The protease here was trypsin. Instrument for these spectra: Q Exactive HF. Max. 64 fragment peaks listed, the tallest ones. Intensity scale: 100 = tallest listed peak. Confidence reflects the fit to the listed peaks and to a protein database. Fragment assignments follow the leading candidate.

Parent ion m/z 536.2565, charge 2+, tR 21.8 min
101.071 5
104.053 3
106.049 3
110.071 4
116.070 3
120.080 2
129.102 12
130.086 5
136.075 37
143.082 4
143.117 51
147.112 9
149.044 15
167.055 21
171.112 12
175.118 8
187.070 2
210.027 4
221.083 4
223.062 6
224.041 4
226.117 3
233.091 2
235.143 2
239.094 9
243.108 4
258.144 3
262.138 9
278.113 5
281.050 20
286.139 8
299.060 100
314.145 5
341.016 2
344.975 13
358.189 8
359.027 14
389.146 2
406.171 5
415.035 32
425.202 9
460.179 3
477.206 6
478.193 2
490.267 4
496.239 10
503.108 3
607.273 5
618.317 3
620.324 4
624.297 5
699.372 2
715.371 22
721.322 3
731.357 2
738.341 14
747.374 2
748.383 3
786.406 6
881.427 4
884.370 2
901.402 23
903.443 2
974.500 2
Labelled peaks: a2+ (143.117); Y immonium (136.075); y7+ (901.402); y6+ (738.341); b2+ (171.112); y1-H2O+ (129.102); y4+ (496.239); y3+ (425.202); y1+ (147.112); y2+ (262.138); YNQA internal (477.206); y5-NH3+ (607.273); NQA internal (314.145); y5+ (624.297); YNQ internal (406.171); y1-NH3+ (130.086); Q immonium (101.071); y7-NH3+ (884.370); QAYD internal (478.193)
ID: AVYNQAYDK
Confidence in the match: 99%
Other candidates: nothing close
Modified residues: none; Molecular formula: C48H70N12O16; Monoisotopic mass: 1070.5033 Da; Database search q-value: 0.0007; Observed mass: 1070.498 Da
Another precursor seems to contribute: ADVAPQVTDR [z=2] - y1+ (175.118); b2+ (187.070); b3+ (286.139); y5+ (618.317); y6+ (715.371); y7+ (786.406)